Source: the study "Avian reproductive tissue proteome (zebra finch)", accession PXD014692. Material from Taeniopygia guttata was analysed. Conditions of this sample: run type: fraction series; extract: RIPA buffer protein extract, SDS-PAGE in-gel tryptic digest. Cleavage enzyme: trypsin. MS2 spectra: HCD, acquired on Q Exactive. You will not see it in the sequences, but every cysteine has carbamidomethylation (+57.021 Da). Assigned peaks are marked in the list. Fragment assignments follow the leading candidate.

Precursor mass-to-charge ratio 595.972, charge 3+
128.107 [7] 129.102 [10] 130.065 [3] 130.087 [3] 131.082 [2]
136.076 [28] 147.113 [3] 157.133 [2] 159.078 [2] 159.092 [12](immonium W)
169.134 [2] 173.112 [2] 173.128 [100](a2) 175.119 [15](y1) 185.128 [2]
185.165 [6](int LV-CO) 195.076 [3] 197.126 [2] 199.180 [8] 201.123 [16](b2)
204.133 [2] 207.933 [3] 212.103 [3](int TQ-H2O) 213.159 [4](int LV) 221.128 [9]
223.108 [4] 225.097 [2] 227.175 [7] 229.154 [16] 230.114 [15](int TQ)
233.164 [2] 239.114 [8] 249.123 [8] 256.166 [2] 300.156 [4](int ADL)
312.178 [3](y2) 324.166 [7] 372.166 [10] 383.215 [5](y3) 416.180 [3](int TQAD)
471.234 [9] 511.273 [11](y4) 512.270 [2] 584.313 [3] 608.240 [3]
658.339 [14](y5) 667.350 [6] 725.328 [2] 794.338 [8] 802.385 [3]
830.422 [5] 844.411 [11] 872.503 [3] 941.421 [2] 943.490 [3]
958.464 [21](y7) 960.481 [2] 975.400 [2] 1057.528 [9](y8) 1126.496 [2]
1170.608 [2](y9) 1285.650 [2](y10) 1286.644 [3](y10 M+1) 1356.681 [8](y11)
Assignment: SITQADLVNWFQAHR
Assignment confidence: firm, 99%
Competing matches: n/a
Modified residues: none
Elemental formula: C80H120N24O23
Monoisotopic mass: 1784.8958 Da
Bond coverage: 11 of 14
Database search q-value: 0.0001
Protein: Nardilysin convertase (NRDC, H0ZEY8)
Protein positions: 1069-1083
Protein's organism: Taeniopygia guttata
Observed mass: 1784.894 Da
Order not fixed by the main ion series: S1-I2, T3-Q4, N9-W10